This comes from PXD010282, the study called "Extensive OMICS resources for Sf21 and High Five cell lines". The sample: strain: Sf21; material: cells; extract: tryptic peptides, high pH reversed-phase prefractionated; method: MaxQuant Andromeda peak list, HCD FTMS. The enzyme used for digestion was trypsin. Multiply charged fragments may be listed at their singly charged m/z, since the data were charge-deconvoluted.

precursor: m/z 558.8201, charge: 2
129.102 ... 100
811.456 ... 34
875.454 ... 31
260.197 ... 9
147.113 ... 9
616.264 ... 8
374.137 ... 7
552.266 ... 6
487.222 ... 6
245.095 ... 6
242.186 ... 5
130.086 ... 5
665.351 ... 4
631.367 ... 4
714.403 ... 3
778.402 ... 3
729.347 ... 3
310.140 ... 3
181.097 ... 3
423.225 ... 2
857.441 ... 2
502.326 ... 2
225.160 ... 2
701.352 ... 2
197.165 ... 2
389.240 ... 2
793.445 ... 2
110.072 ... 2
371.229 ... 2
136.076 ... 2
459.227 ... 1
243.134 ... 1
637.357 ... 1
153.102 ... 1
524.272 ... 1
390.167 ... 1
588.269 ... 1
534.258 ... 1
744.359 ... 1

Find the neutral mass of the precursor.
1115.626 Da, obtained as 2 × (m/z − 1.00728).

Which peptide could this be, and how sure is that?
LKPM[Oxidation]ELELK
Assignment confidence: 0.99
Could also be: none close

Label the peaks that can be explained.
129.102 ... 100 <y1-H2O>
811.456 ... 34 <y7-CH4SO>
875.454 ... 31 <y7>
260.197 ... 9 <y2>
147.113 ... 9 <y1>
616.264 ... 8 <int. PM[Oxidation]ELE>
374.137 ... 7 <int. PM[Oxidation]E>
552.266 ... 6 <n/a>
487.222 ... 6 <int. PM[Oxidation]EL>
245.095 ... 6 <n/a>
242.186 ... 5 <b2>
130.086 ... 5 <y1-NH3>
665.351 ... 4 <n/a>
631.367 ... 4 <y5>
714.403 ... 3 <y6-CH4SO>
778.402 ... 3 <y6>
729.347 ... 3 <int. PM[Oxidation]ELEL>
310.140 ... 3 <n/a>
181.097 ... 3 <n/a>
423.225 ... 2 <n/a>
857.441 ... 2 <b7>
502.326 ... 2 <y4>
225.160 ... 2 <b2-NH3>
701.352 ... 2 <n/a>
197.165 ... 2 <n/a>
389.240 ... 2 <y3>
793.445 ... 2 <b7-CH4SO>
110.072 ... 2 <n/a>
371.229 ... 2 <y3-H2O>
136.076 ... 2 <n/a>
459.227 ... 1 <n/a>
243.134 ... 1 <n/a>
637.357 ... 1 <n/a>
153.102 ... 1 <n/a>
524.272 ... 1 <n/a>
390.167 ... 1 <int. M[Oxidation]EL>
588.269 ... 1 <n/a>
534.258 ... 1 <n/a>
744.359 ... 1 <n/a>

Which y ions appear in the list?
y1, y2, y3, y4, y5, y6 and y7.

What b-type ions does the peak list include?
b2 and b7.